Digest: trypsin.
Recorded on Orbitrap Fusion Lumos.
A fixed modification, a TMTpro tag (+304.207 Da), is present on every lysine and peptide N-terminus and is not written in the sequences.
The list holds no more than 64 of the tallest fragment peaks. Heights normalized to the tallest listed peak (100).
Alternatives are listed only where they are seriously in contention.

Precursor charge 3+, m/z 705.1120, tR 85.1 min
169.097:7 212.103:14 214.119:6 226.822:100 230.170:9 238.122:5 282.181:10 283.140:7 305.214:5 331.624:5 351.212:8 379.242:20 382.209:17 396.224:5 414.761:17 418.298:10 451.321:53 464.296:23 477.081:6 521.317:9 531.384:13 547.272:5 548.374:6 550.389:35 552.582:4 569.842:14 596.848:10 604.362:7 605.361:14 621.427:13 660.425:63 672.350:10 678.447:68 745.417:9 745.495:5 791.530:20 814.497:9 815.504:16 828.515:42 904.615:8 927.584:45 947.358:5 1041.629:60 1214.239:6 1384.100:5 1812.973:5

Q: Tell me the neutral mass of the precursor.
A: M = (m/z − 1.00728) × 3 = 2112.314 Da.

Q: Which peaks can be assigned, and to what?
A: 451.321 is y1 +K, 550.389 is y2 +V, 621.427 is y3 +A, 678.447 is y4 +G, 791.530 is y5 +I, 904.615 is y6 +L, 418.298 is b1 +I, 531.384 is b2 +I, 660.425 is b3 +E, 828.515 is b5 +PA, 927.584 is b6 +V, 1041.629 is b7 +N, 169.097 is internal-PA, 212.103 is internal-NP, 214.119 is internal-VN, 282.181 is internal-PAL, 283.140 is internal-NPA, 382.209 is internal-PAVN, 396.224 is internal-NPAL, 305.214 is intact tag

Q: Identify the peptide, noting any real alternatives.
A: IIEPAVNPALIGAVK
Assignment confidence: 99%

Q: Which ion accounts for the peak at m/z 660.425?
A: Identity of m/z 660.425: b3 - the first 3 residues (IIE), charge 1+.

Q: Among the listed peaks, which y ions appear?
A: y1, y2, y3, y4, y5 and y6.

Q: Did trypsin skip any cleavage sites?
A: Missed cleavages: none.